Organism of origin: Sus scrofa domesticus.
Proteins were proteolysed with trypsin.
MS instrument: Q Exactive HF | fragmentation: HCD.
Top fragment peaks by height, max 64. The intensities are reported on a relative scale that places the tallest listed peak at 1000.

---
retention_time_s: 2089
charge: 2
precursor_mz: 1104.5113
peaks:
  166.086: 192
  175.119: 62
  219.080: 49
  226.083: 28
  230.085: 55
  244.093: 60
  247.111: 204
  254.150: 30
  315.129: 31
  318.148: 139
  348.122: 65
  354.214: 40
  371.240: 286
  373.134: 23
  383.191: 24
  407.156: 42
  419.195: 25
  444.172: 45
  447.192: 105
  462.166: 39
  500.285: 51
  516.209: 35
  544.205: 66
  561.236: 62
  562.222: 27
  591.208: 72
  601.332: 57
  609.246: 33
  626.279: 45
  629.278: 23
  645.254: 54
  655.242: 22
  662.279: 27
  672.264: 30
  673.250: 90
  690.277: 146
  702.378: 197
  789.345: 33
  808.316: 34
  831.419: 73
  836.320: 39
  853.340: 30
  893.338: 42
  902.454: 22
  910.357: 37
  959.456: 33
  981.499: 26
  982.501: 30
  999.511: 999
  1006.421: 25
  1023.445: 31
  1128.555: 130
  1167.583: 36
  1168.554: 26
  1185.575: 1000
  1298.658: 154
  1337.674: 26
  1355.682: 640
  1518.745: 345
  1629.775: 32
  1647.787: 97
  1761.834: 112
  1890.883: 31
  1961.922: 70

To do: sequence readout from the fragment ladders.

The neutral mass calculated from the precursor m/z 1104.5113 and charge 2+ is 2207.008 Da.

Start at 19.018 (water plus a proton) and follow the y series from the C-terminus:
y1 175.119: +156.101 = R
y3 371.240: +196.121 = a gap, perhaps P + V
y4 500.285: +129.045 = E
y5 601.332: +101.047 = T
y6 702.378: +101.046 = T
y7 831.419: +129.041 = E
y8 902.454: +71.035 = A
y9 999.511: +97.057 = P
y10 1128.555: +129.044 = E
y11 1185.575: +57.020 = G
y12 1298.658: +113.083 = L/I
y13 1355.682: +57.024 = G
y14 1518.745: +163.063 = Y
y15 1647.787: +129.042 = E
y16 1761.834: +114.047 = N
y17 1890.883: +129.049 = E
y18 1961.922: +71.039 = A
From: last y ion; to: whole peptide (MH+); difference: 246.09 = a gap, perhaps M(+15.99) + V

From a start of one proton (1.007), the b ions read from the N-terminal end:
b2 247.111: +246.104 = a gap, perhaps M(+15.99) + V
b3 318.148: +71.037 = A
b4 447.192: +129.044 = E
b5 561.236: +114.044 = N
b6 690.277: +129.041 = E
b7 853.340: +163.063 = Y
b8 910.357: +57.017 = G
b9 1023.445: +113.088 = L/I

These singly charged ions give only part of the sequence: {246.104}AENEYGLGEPAETTE{196.121}R. L = Leu or Ile.

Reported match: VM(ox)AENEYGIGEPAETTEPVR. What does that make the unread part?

Gap 246.104 -> VM(ox) (246.104)
Gap 196.121 -> PV (196.121)
Calculated mass 2207.005 Da; observed 2207.008 Da.

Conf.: 99%
Ion assignments:
y1	175.12
y3	371.24
y4	500.29
y5	601.33
y6	702.38
y7	831.42
y8	902.45
y9	999.51
y10	1128.56
y11	1185.58
y12	1298.66
y13	1355.68
y14	1518.75
y15	1647.79
y16	1761.83
y17	1890.88
y18	1961.92
b2	247.11
b3	318.15
b4	447.19
b5	561.24
b6	690.28
b7	853.34
b8	910.36
b9	1023.45
y3-17	354.21
y9-18	981.50
y11-17	1168.55
y13-18	1337.67
y15-18	1629.78
b3-64	254.15
b4-64	383.19
b5-17	544.21
b6-64	626.28
b6-18	672.26
b6-17	673.25
b7-64	789.35
b7-17	836.32
b8-17	893.34
b9-17	1006.42
a4	419.20
a6	662.28
int. M(ox)A	219.08
int. EN-18	226.08
int. EN	244.09
int. AEN	315.13
int. M(ox)AE	348.12
int. ENE	373.13
int. NEY	407.16
int. AENE	444.17
int. M(ox)AEN	462.17
int. PAETTE	629.28
y9-18 13C	982.50